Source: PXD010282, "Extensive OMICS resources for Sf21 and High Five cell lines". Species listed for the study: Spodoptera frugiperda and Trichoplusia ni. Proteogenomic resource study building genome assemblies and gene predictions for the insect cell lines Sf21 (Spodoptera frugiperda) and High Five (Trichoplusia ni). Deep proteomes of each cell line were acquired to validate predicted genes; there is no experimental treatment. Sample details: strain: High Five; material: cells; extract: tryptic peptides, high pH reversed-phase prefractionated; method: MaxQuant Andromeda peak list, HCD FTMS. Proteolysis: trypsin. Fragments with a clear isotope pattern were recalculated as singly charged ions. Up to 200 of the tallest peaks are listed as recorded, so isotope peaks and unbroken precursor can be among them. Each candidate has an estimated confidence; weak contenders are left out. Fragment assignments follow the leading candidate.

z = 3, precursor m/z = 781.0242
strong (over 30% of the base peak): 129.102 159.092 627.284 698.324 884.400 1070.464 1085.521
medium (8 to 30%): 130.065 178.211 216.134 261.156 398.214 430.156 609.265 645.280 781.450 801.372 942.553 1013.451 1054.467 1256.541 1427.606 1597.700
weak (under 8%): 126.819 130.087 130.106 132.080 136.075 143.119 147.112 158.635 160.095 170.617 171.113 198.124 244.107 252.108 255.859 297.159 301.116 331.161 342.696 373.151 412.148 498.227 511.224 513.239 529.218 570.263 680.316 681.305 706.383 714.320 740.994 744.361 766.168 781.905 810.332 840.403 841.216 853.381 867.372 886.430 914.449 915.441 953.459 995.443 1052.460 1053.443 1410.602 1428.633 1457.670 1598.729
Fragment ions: 1070.464 -> y10, 698.324 -> y7, 627.284 -> y6, 159.092 -> imm W, 129.102 -> y1-H2O, 884.400 -> y8, 1085.521 -> b12, 1256.541 -> y11, 398.214 -> y3, 216.134 -> b2, 1427.606 -> y13, 801.372 -> b9, 1013.451 -> y9, 1054.467 -> y21-H2O^2, 1597.700 -> y15, 645.280 -> b7, 261.156 -> y2, 301.116 -> N[Deamidated]GGA internal, 1053.443 -> y10-NH3, 570.263 -> y5, 1052.460 -> y10-H2O, 198.124 -> b2-H2O, 331.161 -> b3, 1457.670 -> b15, 995.443 -> y9-H2O, 867.372 -> y8-NH3, 953.459 -> b11-H2O, 914.449 -> b10, 498.227 -> b6-H2O, 160.095 -> imm W+i, 373.151 -> WGE internal, 244.107 -> WG internal, 680.316 -> y7-H2O, 513.239 -> y4, 171.113 -> GL internal, 147.112 -> y1, 252.108 -> HN internal, 143.119 -> GL-CO internal, 130.087 -> y1-NH3, 130.106 -> y1-H2O+i
First choice: SKN[Deamidated]GGAEVGLGNWGEWAGGDHNK (98%)
Molecular formula: C100H145N31O35; Calculated monoisotopic mass: 2340.0519 Da; Precursor mass error: -0.5 ppm; Bonds covered: 17 of 22; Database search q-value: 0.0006; Taxon: Trichoplusia ni; Precursor neutral mass: 2340.051 Da; Residues whose order the peaks leave open: S1-K2, G4-E7, G11-N12